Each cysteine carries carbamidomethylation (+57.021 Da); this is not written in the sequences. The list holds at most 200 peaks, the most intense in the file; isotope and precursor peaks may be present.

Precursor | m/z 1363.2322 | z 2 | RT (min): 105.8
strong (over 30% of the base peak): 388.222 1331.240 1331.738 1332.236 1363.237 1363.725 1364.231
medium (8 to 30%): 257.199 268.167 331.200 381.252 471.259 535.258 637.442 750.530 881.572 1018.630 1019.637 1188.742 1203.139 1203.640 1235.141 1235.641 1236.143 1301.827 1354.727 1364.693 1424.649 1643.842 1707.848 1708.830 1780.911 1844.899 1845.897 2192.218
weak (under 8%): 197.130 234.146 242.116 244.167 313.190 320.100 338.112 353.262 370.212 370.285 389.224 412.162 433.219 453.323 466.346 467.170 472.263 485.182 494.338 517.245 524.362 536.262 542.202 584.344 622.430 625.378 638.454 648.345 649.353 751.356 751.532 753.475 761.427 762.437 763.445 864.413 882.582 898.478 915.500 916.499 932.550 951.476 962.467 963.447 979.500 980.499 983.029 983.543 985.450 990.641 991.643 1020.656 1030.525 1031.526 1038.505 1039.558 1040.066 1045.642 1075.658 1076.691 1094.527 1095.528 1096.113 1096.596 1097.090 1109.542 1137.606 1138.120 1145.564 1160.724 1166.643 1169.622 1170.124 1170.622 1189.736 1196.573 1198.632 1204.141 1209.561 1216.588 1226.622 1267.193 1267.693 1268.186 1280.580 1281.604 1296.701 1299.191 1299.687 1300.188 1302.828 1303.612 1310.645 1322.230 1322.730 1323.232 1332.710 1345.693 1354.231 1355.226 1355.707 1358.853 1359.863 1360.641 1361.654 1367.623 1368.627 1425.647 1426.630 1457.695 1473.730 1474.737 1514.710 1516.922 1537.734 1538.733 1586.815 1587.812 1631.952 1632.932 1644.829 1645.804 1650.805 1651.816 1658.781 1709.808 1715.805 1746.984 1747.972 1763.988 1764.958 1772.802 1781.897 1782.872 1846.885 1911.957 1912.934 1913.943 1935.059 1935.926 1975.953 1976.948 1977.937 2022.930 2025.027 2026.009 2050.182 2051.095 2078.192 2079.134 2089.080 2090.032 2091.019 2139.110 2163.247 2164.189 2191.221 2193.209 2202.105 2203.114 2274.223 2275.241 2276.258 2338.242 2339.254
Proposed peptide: KKPVALLMHGLLGSADDW[Dioxidation]LLM[Oxidation]GPSK
Match confidence: fairly high
Modifications: dioxidation on W18 and oxidation on M21
Theoretical neutral mass: 2724.4343 Da
Error: +5.7 ppm
Intensity explained: 66%
Backbone bonds with an ion: 22 of 24
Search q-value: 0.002
From protein: Egg-specific protein (693022, Q17219)
Protein's organism: Bombyx mori
Measured neutral mass: 2724.450 Da
Order taken from the database: P3-V4, S24-K25
Annotation:
  234.15 y2
  331.20 y3
  388.22 y4
  535.26 y5
  648.35 y6
  761.43 y7
  979.50 y8
  1094.53 y9
  1209.56 y10
  1280.58 y11
  1367.62 y12
  1424.65 y13
  1537.73 y14
  1650.81 y15
  1707.85 y16
  1844.90 y17
  1975.95 y18
  2202.11 y20
  1235.14 y23^2
  1299.19 y24^2
  257.20 b2
  453.32 b4
  524.36 b5
  637.44 b6
  750.53 b7
  881.57 b8
  1018.63 b9
  1075.66 b10
  1188.74 b11
  1301.83 b12
  1358.85 b13
  1516.92 b15
  1631.95 b16
  1746.98 b17
  983.03 b18^2
  1039.56 b19^2
  2191.22 b20
  1096.11 b20^2
  2338.24 b21
  1169.62 b21^2
  313.19 y3-H2O
  370.21 y4-H2O
  471.26 y5-CH4SO
  517.25 y5-H2O
  584.34 y6-CH4SO
  915.50 y8-CH4SO
  962.47 y8-NH3
  1030.53 y9-CH4SO
  1145.56 y10-CH4SO
  1216.59 y11-CH4SO
  1473.73 y14-CH4SO
  1586.82 y15-CH4SO
  1643.84 y16-CH4SO
  1780.91 y17-CH4SO
  2025.03 y19-CH4SO
  1203.14 y23-CH4SO^2
  1226.62 y23-NH3^2
  1267.19 y24-CH4SO^2
  990.64 a9
  1331.24 parent-CH4SO^2
  1354.23 parent-H2O^2
  1354.73 parent-NH3^2
  1363.24 parent^2
  197.13 internal-PV
  242.12 internal-GPS
  268.17 internal-PVA
  381.25 internal-PVAL
  494.34 internal-PVALL
  625.38 internal-PVALLM
  389.22 y4 13C
  472.26 y5-CH4SO 13C
  536.26 y5 13C
  649.35 y6 13C
  751.53 b7 13C
  882.58 b8 13C
  916.50 y8-CH4SO 13C
  980.50 y8 13C
  991.64 a9 13C
  1019.64 b9 13C
  1031.53 y9-CH4SO 13C
  1040.07 b19^2 13C
  1095.53 y9 13C
  1170.12 b21^2 13C
  1170.62 b21^2 13C2
  1189.74 b11 13C
  1203.64 y23-CH4SO^2 13C
  1204.14 y23-CH4SO^2 13C2
  1235.64 y23^2 13C
  1236.14 y23^2 13C2
  1267.69 y24-CH4SO^2 13C
  1268.19 y24-CH4SO^2 13C2
  1299.69 y24^2 13C
  1300.19 y24^2 13C2
  1302.83 b12 13C
  1331.74 parent-CH4SO^2 13C
  1332.24 parent-CH4SO^2 13C2
  1355.23 parent-NH3^2 13C
  1359.86 b13 13C
  1368.63 y12 13C
  1425.65 y13 13C
  1474.74 y14-CH4SO 13C
  1538.73 y14 13C
  1587.81 y15-CH4SO 13C
  1651.82 y15 13C
  1747.97 b17 13C
  1845.90 y17 13C
  1846.89 y17 13C2
  1976.95 y18 13C
  1977.94 y18 13C2
  2192.22 b20 13C
  2193.21 b20 13C2
  2203.11 y20 13C
  2339.25 b21 13C

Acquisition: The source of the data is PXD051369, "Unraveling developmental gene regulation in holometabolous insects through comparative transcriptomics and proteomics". Biological source: Bombyx mori. The digesting enzyme was trypsin. Fragmentation by HCD; spectra measured on Orbitrap Exploris 480.